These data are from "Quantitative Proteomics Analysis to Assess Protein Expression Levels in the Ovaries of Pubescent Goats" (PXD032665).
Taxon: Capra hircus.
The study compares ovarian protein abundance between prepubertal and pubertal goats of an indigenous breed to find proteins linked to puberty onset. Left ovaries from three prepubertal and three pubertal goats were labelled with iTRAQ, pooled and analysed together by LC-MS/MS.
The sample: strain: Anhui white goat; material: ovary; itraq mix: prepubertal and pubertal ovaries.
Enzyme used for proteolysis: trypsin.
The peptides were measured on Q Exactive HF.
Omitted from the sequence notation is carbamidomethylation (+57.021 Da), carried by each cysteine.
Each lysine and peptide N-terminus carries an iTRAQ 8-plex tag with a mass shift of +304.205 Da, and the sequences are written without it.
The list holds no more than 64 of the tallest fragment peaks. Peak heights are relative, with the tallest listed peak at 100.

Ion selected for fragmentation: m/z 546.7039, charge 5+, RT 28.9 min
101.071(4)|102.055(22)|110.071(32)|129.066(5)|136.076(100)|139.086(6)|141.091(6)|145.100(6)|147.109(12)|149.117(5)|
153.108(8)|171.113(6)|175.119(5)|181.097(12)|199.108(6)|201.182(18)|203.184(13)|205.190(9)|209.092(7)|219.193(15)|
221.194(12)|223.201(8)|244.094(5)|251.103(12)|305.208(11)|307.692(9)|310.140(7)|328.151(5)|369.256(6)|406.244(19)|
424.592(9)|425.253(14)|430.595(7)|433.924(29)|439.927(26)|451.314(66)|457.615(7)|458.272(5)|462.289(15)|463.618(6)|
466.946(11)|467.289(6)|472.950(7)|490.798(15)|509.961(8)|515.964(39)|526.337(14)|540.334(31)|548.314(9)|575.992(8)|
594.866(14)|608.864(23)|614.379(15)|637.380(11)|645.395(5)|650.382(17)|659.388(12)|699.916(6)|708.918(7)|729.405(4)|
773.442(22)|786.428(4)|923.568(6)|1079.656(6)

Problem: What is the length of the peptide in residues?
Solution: 17 residues.

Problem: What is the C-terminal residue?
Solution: Lysine, written K.

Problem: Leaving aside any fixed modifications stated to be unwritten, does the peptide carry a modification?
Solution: No modifications to list.

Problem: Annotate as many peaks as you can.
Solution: [(101.071, "internal AG-CO"), (102.055, "immonium E"), (110.071, "immonium H"), (129.066, "internal AG"), (136.076, "immonium Y"), (171.113, "internal PT-CO"), (181.097, "internal PT-H2O"), (199.108, "internal PT"), (305.208, "whole tag"), (307.692, "y2 2+"), (310.140, "internal EPT-H2O"), (328.151, "internal EPT"), (369.256, "b1 2+"), (406.244, "b6 3+"), (439.927, "b7 3+"), (451.314, "y1"), (462.289, "b3 2+"), (472.950, "b8 3+"), (490.798, "b4 2+"), (515.964, "b9 3+"), (540.334, "b5 2+"), (548.314, "b10 3+"), (608.864, "b6 2+"), (614.379, "y2"), (650.382, "b7-H2O 2+"), (659.388, "b7 2+"), (699.916, "b8-H2O 2+"), (708.918, "b8 2+"), (729.405, "y3"), (773.442, "b9 2+"), (786.428, "y4"), (923.568, "b3"), (1079.656, "b5")]

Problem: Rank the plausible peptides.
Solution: KADGVHTVEPTEAGDYK, confident